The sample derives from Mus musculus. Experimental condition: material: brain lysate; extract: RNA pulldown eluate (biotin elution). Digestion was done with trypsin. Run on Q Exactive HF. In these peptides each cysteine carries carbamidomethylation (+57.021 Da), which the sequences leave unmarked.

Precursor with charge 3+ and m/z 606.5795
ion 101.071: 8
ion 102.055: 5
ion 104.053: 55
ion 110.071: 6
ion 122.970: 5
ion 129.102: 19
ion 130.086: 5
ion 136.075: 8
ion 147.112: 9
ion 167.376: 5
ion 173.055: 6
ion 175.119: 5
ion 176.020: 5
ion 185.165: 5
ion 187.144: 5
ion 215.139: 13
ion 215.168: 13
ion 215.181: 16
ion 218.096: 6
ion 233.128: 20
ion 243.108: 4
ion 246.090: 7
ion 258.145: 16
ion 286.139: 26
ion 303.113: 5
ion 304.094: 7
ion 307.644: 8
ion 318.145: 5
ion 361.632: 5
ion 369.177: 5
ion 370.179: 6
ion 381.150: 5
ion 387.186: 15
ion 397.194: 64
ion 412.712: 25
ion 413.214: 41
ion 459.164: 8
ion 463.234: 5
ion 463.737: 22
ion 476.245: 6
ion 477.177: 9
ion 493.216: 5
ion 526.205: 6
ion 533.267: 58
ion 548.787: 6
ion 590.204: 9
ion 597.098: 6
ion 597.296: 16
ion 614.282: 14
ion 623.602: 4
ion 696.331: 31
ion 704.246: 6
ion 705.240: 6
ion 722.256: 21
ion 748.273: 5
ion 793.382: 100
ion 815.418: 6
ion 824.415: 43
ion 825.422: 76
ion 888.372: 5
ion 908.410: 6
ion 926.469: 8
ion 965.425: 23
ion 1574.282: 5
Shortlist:
- M[Oxidation]GGGGTMNMGDPYGSGGQK, probability 0.85
- MGGGGTM[Oxidation]NMGDPYGSGGQK, probability 0.15
The doubt is over which residue is modified.
Modifications: oxidation on M1
Chemical formula: C71H112N22O28S3
Theoretical neutral mass: 1816.7179 Da
Backbone bonds with an ion: 9 of 18
Measured neutral mass: 1816.717 Da
Matched peaks, assuming the first: immonium Q (101.071); immonium M (104.053); y1-H2O+ (129.102); y1-NH3+ (130.086); immonium Y (136.075); y1+ (147.112); GD internal (173.055); MN-CO internal (218.096); GGQ internal (243.108); MN internal (246.090); y2-NH3+ (258.145); NMG internal (303.113); MGD internal (304.094); PYG internal (318.145); y8++ (397.194); b6-H2O+ (459.164); y5+ (476.245); b6+ (477.177); y6+ (533.267); b7-H2O+ (590.204); y7+ (696.331); b8-H2O+ (704.246); b8-NH3+ (705.240); b8+ (722.256); y8+ (793.382); y9+ (908.410); y10+ (965.425)